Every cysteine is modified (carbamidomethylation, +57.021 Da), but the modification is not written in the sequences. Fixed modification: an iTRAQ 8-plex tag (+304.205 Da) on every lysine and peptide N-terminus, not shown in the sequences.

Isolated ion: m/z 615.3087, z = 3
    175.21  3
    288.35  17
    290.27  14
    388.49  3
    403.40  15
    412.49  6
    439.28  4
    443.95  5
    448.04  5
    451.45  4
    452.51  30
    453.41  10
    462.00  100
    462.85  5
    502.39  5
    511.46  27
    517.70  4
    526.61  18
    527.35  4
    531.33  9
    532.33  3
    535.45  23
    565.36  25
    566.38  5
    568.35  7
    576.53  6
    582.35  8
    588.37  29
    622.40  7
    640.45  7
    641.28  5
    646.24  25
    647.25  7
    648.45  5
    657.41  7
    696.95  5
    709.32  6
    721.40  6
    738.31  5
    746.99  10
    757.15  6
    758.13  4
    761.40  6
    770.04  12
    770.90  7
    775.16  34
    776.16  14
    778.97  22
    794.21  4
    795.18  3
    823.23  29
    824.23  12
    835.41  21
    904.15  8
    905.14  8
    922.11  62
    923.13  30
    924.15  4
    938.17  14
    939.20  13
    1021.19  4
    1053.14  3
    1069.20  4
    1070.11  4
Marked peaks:
mz,ion
175.21,y(1)+ +R
288.35,y(2)+ +L
531.33,y(4)+ +QD
646.24,y(5)+ +D
775.16,y(6)+ +E
922.11,y(7)+ +M[Oxidation]
511.46,y(8)++ +V
568.35,y(9)++ +N
640.45,y(11)++ +GS
696.95,y(12)++ +L
565.36,b(2)+ +FL
622.40,b(3)+ +G
709.32,b(4)+ +S
823.23,b(5)+ +N
535.45,b(7)++ +VM[Oxidation]
657.41,b(9)++ +ED
721.40,b(10)++ +Q
778.97,b(11)++ +D
835.41,b(12)++ +L
770.04,b(11)-H2O++
462.00,b(6)++ or y(7)++
532.33,y(4)+ iso1
566.38,b(2)+ iso1
647.25,y(5)+ iso1
776.16,y(6)+ iso1
824.23,b(5)+ iso1
923.13,y(7)+ iso1
Plausible peptides:
- FLGSNVM[Oxidation]EDQDLR | secure
Chemical formula: C71[13C]7H126N21[15N]O27S
Mass error: -2.5 ppm
Backbone bonds with an ion: 12 of 12
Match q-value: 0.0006
From protein: Ankyrin repeat and sterile alpha motif domain containing 1A (Anks1a, A0A8I6AJG9)
Residues: 721-733
Residues whose order the peaks leave open: none

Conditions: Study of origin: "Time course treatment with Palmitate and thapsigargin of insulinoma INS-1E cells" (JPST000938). Source species: Rattus rattus. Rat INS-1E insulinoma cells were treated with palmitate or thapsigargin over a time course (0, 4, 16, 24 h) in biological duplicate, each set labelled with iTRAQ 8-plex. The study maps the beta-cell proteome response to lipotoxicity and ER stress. Conditions of this sample: material: INS-1E insulinoma cells; strain: INS-1E. Digest: trypsin. Precursors were fragmented using CID; instrument: LTQ Orbitrap Velos. Expect fragment mass errors of up to 0.5 m/z.